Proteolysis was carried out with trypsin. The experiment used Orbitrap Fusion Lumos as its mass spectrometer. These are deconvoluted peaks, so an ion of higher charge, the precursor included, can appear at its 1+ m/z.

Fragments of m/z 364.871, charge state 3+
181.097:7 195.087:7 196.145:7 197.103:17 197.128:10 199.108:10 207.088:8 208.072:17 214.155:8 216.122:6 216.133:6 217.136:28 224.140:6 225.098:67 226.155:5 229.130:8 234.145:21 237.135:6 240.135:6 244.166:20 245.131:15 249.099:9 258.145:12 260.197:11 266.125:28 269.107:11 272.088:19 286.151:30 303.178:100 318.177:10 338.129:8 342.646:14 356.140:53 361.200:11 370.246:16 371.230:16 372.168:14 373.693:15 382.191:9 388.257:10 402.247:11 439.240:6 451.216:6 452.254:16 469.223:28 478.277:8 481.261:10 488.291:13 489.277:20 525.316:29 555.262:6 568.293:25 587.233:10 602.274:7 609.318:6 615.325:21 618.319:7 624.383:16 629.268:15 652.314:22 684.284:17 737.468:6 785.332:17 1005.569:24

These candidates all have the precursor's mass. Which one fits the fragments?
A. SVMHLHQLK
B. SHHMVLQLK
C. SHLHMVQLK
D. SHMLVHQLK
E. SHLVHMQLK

D

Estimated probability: 0.99
Assigned peaks: {"225.10": "b2", "356.14": "b3", "525.32": "y4", "469.22": "b4", "568.29": "b5", "1005.57": "y8", "197.10": "a2", "370.25": "y3-H2O", "624.38": "y5", "371.23": "y3-NH3", "260.20": "y2", "481.26": "internal-HMLV", "388.26": "y3", "382.19": "internal-HML", "338.13": "b3-H2O", "478.28": "internal-LVHQ", "207.09": "b2-H2O", "737.47": "y6", "451.22": "b4-H2O"}